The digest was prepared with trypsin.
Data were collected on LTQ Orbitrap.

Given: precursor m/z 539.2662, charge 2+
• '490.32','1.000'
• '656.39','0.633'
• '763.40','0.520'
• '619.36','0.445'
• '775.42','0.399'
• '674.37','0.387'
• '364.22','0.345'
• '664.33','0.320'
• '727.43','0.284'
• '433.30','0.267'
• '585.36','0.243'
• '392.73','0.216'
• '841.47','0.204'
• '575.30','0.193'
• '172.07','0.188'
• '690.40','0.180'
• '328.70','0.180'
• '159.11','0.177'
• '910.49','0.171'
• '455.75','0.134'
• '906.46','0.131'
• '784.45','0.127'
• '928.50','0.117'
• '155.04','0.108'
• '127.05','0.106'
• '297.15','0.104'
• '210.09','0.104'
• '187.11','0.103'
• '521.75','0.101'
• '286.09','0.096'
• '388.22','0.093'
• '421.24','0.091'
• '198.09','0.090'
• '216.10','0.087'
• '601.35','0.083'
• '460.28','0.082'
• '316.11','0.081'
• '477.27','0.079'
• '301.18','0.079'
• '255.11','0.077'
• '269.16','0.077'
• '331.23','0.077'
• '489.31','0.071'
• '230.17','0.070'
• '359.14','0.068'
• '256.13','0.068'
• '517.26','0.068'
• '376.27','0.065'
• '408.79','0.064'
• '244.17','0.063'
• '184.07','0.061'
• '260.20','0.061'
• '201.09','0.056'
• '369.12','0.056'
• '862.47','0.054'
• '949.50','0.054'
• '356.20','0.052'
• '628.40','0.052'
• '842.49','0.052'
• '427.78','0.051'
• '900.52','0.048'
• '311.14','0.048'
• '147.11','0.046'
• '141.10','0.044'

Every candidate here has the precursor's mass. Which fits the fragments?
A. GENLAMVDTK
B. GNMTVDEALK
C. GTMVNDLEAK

B, GNMTVDEALK.

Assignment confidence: almost certain, 99%
Identified fragments: 147.11 [y1], 260.20 [y2], 331.23 [y3], 460.28 [y4], 575.30 [y5], 674.37 [y6], 775.42 [y7], 388.22 [y7++], 906.46 [y8], 172.07 [b2], 155.04 [b2-NH3], 286.09 [b3-NH3]